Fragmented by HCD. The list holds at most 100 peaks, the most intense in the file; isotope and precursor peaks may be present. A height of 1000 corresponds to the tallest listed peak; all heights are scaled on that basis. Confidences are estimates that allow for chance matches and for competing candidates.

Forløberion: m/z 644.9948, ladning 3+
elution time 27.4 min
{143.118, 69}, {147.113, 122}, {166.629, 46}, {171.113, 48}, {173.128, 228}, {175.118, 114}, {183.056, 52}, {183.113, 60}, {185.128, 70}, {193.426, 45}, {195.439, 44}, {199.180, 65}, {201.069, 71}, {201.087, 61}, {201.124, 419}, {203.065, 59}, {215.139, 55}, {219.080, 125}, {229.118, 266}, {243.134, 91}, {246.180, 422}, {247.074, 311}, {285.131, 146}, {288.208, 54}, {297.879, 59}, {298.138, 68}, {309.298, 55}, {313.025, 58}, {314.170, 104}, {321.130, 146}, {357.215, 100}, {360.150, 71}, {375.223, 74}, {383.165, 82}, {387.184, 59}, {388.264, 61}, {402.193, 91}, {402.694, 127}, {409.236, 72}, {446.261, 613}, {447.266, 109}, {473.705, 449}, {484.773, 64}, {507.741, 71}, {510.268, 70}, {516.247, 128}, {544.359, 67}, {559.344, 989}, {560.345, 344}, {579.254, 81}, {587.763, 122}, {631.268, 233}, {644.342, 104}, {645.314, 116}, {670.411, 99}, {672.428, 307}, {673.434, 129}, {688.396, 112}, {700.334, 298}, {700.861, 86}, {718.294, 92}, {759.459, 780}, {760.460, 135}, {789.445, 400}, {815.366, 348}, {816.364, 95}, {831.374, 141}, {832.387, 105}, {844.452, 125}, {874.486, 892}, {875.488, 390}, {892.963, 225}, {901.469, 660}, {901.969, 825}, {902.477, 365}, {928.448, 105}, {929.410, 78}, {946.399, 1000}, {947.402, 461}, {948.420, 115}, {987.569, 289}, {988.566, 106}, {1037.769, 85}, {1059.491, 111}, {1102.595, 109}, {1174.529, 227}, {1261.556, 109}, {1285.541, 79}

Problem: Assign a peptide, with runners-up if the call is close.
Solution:
* MDNNRSLDLDSIIAEVK 0.99

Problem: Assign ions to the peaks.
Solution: y1 at 147.113, SL-28 internal at 173.128, SL-18 internal at 183.113, IA internal at 185.128, AE internal at 201.087, SL internal at 201.124, DS internal at 203.065, a2 at 219.080, LD internal at 229.118, y2 at 246.180, b2 at 247.074, IAE internal at 314.170, y3-18 at 357.215, y3 at 375.223, y4 at 446.261, y4 isotope at 447.266, b8^2+ at 473.705, y5 at 559.344, y5 isotope at 560.345, b10-17^2+ at 579.254, b10^2+ at 587.763, b5 at 631.268, y6 at 672.428, y6 isotope at 673.434, b6 at 718.294, y7 at 759.459, y7 isotope at 760.460, b7 at 831.374, y8 at 874.486, y8 isotope at 875.488, y16-17^2+ at 892.963, y16^2+ at 901.469, y16^2+ isotope at 901.969, y16^2+ 2nd isotope at 902.477, b8 at 946.399, b8 isotope at 947.402, y9 at 987.569, y9 isotope at 988.566, b9 at 1059.491, y10 at 1102.595, b10 at 1174.529, b11 at 1261.556

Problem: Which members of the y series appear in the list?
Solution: y1, y2, y3, y4, y5, y6, y7, y8, y9, y10 and y16.

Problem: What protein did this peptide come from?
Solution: Keratin, type II cytoskeletal 1 (KRT1, P04264), residues 339 to 355.

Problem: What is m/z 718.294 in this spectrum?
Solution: Peak m/z 718.294 -> b6: the first 6 residues (MDNNRS), charge 1+.